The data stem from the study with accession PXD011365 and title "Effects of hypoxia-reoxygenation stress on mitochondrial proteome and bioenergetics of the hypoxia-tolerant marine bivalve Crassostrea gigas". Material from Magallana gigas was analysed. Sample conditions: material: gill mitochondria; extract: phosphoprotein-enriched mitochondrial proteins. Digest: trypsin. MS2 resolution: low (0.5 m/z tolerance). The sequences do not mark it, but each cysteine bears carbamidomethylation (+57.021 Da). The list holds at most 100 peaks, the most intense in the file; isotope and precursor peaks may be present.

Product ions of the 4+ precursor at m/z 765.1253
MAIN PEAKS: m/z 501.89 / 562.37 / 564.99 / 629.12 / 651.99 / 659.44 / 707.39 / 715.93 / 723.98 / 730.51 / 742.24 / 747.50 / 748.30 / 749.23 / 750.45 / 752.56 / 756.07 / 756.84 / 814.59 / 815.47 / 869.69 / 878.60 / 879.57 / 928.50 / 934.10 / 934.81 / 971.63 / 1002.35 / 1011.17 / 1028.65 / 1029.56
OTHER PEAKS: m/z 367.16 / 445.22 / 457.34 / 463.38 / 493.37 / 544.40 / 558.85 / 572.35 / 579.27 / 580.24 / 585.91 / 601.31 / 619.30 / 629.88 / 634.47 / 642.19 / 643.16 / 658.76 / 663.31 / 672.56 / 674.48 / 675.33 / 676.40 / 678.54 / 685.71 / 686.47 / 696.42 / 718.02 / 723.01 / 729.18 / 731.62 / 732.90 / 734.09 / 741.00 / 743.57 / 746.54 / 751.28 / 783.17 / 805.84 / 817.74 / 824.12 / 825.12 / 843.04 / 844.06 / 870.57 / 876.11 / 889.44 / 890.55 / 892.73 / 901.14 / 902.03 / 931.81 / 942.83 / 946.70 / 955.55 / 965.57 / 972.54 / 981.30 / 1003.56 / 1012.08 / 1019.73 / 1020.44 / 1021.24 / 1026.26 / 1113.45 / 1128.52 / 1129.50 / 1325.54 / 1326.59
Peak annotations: {"457.34": "y4", "572.35": "y5", "1128.52": "y11", "814.59": "y16++", "878.60": "y17++", "971.63": "y19++", "1028.65": "y20++", "723.98": "y21+++", "889.44": "b8", "445.22": "b8++", "1002.35": "b9", "501.89": "b9++", "558.85": "b10++", "651.99": "b12++", "715.93": "b13++", "965.57": "b18++", "742.24": "y7 or y14++", "934.10": "y27+++ or y18-H2O++", "890.55": "b8 M+1", "1129.50": "y11 M+1"}
Call: KEPGDFTNINGEQSGQVKPSSDGIDNPVK
Probability: 99%
Modified residues: none
Formula: C129H205N37O49
Theoretical neutral mass: 3056.4687 Da
Mass error: +1.1 ppm
Share of listed intensity explained: 33%
Cleavages seen: 8 of 28
Measured neutral mass: 3056.472 Da
Stretches of unproven order: K1-N8, G11-E12, S14-K18, P19-I24, N26-K29